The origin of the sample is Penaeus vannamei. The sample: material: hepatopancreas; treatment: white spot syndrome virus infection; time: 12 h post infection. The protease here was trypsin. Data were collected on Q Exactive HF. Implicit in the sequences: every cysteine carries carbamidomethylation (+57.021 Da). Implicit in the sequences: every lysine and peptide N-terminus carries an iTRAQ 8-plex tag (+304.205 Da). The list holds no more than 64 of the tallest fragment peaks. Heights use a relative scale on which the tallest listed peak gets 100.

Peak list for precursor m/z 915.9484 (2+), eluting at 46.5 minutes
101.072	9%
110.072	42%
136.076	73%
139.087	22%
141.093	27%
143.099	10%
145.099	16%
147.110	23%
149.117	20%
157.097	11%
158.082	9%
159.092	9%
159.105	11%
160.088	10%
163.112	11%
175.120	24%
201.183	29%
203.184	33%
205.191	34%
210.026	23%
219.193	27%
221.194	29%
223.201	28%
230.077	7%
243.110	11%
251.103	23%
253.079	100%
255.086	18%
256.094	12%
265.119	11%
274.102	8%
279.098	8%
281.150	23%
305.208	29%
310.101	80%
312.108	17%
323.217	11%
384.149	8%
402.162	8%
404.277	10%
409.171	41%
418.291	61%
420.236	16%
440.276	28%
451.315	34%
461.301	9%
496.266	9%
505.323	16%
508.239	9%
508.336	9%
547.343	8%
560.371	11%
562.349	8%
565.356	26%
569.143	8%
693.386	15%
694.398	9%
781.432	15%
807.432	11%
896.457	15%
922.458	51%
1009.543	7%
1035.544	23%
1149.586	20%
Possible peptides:
1. LSGMNDLNQGTDYV [0.99]
Modifications: only the fixed ones
Calculated monoisotopic mass: 1829.8772 Da
Bonds covered: 9 of 13
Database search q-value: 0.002
Neutral mass: 1829.882 Da
Cleavage: one end was not made by the enzyme
Order taken from the database: Q9-D12, Y13-V14
Assigned peaks: imm. Q (101.072); imm. Y (136.076); int GTD-H2O (256.094); int GTD (274.102); y2 (281.150); int QGTD (402.162); b1 (418.291); b2 (505.323); b3 (562.349); b4 (693.386); b5 (807.432); b6 (922.458); b7 (1035.544); b8 (1149.586)